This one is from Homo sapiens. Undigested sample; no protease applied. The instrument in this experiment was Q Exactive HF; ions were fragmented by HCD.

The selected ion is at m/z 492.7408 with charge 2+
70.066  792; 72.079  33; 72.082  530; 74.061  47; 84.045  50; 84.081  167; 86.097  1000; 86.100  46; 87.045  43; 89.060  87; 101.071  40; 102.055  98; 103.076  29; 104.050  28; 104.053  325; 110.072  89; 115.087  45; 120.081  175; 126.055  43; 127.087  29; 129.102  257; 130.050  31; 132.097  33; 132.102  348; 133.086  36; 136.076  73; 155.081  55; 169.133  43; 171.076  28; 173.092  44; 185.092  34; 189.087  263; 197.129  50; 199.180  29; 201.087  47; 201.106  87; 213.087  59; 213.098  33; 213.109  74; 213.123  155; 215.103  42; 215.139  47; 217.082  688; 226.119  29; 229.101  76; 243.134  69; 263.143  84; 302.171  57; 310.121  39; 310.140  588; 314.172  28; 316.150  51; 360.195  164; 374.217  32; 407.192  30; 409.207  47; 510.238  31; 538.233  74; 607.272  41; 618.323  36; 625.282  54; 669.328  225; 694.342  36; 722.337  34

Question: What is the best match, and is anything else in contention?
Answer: SEVPPDPML
Confidence: 0.99

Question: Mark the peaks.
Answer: imm(P) (70.07), imm(V) (72.08), imm(E-H2O) (84.05), imm(L/I) (86.10), imm(E) (102.06), imm(M) (104.05), y1 (132.10), internal-VP-CO (169.13), internal-PD-CO (185.09), a2 (189.09), internal-VP (197.13), internal-PM-CO (201.11), internal-PD (213.09), b2 (217.08), internal-PM (229.10), y2 (263.14), internal-PPD (310.14), b3 (316.15), y3 (360.20), internal-PPDP (407.19), internal-VPPD (409.21), internal-PPDPM (538.23), b6-H2O (607.27), b6 (625.28), y6 (669.33), a7 (694.34), b7 (722.34)

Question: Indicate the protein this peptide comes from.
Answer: Nicotinate phosphoribosyltransferase (NAPRT, Q6XQN6), residues 222 to 230.

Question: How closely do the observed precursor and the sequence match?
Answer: The theoretical value, m/z 492.7390, yields a relative error of +3.7 ppm.

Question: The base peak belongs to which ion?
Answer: The peak at m/z 86.097 is the ion imm(L/I), which here means the immonium ion of leucine or isoleucine.